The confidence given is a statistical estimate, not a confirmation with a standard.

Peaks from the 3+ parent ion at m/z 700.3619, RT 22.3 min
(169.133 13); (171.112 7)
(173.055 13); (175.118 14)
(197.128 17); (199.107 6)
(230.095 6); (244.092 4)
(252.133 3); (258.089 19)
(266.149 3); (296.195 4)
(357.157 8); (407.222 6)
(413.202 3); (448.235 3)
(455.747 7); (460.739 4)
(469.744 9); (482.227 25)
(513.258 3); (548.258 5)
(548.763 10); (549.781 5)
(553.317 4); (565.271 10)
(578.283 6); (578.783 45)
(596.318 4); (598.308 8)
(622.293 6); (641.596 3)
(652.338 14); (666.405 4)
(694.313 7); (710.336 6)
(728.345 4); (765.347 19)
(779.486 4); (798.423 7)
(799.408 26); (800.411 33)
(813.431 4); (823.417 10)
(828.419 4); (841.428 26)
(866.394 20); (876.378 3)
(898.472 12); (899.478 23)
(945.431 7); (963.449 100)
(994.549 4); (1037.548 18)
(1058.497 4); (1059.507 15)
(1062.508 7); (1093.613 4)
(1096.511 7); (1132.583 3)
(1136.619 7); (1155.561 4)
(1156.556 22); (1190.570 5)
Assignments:
* 175.118 = y1 +R
* 565.271 = y4 +FQD
* 694.313 = y5 +E
* 765.347 = y6 +A
* 866.394 = y7 +T
* 963.449 = y8 +P
* 482.227 = y8^2
* 1062.508 = y9 +V
* 513.258 = b4
* 728.345 = b7 +GGT
* 841.428 = b8 +I
* 469.744 = b9^2 +P
* 1037.548 = b10 +V
* 1136.619 = b11 +V
* 945.431 = y8-H2O
* 710.336 = b7-H2O
* 823.417 = b8-H2O
* 460.739 = b9-H2O^2
* 813.431 = a8
* 169.133 = internal PV-CO
* 171.112 = internal PT-CO
* 197.128 = internal PV
* 199.107 = internal PT
* 244.092 = internal QD
* 296.195 = internal PVV
Proposed peptides:
1) FGK[+43.0058]HGGTIPVVPTAEFQDR (prob. 0.65)
2) [+43.0058]-FGKHGGTIPVVPTAEFQDR (prob. 0.25)
3) something else (prob. 0.10)
These differ only in where the modification sits.
Species: Canis lupus | Precursor neutral mass: 2098.064 Da

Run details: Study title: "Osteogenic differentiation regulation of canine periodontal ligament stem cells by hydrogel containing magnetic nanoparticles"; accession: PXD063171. This one is from Canis lupus lupus. The sample: material: periodontal ligament stem cells. Peptides were generated by digestion with trypsin. Instrument for these spectra: Q Exactive.